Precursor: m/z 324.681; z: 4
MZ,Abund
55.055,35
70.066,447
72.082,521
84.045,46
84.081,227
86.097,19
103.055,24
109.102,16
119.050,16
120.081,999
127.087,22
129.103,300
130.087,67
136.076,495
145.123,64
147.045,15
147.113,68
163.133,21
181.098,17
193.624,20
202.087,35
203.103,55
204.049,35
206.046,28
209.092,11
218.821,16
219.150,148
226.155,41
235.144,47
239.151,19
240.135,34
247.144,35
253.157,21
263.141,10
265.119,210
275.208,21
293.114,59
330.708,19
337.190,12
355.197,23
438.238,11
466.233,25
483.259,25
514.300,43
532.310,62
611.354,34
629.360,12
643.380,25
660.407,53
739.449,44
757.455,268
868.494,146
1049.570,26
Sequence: FVYEPKEQKK (99%)
PTMs: none
Formula: C61H94N14O17
Theoretical neutral mass: 1294.6921 Da
Cleavages seen: 6 of 9
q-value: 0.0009
Taxon: Homo sapiens
Residues the ladder does not order: F1-V2, Y3-E4, E7-Q8
Explained peaks: y1 at 147.113 | y2 at 275.208 | y4 at 532.310 | y5 at 660.407 | y5++ at 330.708 | y6 at 757.455 | y6+++ at 253.157 | y8 at 1049.570 | b2 at 247.144 | y1-H2O at 129.103 | y1-NH3 at 130.087 | y3-NH3++ at 193.624 | y4-H2O at 514.300 | y5-NH3 at 643.380 | y6-H2O at 739.449 | y7-H2O at 868.494 | a2 at 219.150 | PK internal at 226.155 | VY-CO internal at 235.144 | VY internal at 263.141 | YE-CO internal at 265.119 | YE internal at 293.114 | EPK-H2O internal at 337.190 | EPK internal at 355.197 | PKEQ internal at 483.259 | PKEQK internal at 611.354 | immonium P at 70.066 | immonium V at 72.082 | immonium E-H2O at 84.045 | immonium K-NH3 at 84.081 | immonium F at 120.081 | immonium Y at 136.076

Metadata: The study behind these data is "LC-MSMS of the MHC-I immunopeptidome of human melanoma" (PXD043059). Species: Homo sapiens. No protease was used to prepare these peptides. Spectra from orbitrap.